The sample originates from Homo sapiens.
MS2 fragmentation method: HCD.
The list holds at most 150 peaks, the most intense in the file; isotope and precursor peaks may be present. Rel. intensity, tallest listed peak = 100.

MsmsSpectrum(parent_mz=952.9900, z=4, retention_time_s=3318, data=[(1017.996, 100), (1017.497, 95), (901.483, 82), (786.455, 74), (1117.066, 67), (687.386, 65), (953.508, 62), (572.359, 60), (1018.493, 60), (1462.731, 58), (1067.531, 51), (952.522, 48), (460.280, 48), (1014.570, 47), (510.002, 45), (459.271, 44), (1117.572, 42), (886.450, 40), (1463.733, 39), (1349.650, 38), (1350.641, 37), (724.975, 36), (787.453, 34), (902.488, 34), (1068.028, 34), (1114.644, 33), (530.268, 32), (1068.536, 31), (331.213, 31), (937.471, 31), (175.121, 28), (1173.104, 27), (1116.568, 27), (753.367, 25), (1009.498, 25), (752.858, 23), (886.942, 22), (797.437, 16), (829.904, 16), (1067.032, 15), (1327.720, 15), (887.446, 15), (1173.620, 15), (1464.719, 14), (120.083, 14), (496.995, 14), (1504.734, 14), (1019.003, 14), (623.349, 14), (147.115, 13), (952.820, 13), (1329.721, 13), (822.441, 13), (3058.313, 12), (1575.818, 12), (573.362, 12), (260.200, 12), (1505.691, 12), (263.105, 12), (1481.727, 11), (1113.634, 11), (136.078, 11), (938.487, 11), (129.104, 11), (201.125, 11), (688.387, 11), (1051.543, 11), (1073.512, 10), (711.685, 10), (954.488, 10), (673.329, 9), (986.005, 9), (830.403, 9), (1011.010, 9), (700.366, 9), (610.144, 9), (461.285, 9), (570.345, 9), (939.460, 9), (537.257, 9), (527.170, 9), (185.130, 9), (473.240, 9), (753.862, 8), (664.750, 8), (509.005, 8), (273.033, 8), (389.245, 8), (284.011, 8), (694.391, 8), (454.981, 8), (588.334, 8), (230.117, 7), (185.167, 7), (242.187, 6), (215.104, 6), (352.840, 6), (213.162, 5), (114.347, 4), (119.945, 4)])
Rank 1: AEFSGNLYGTSKVAVQAVQAMNRIC(cam)VLDVDLQGVR (fairly confident, 90%)
Molecular formula: C164H270N48O52S2
Calculated mass: 3807.9400 Da
Matched intensity: 24%
Bonds covered: 9 of 34
Species: Homo sapiens
Neutral mass: 3807.931 Da
Ion assignments: imm F 120.083, imm Y 136.078, y1 175.121, y3 331.213, y4 459.271, y5 572.359, y5 isotope 573.362, y6 687.386, y6 isotope 688.387, y7 786.455, y7 isotope 787.453, y8 901.483, y8 isotope 902.488, y9 1014.570, y10 1113.634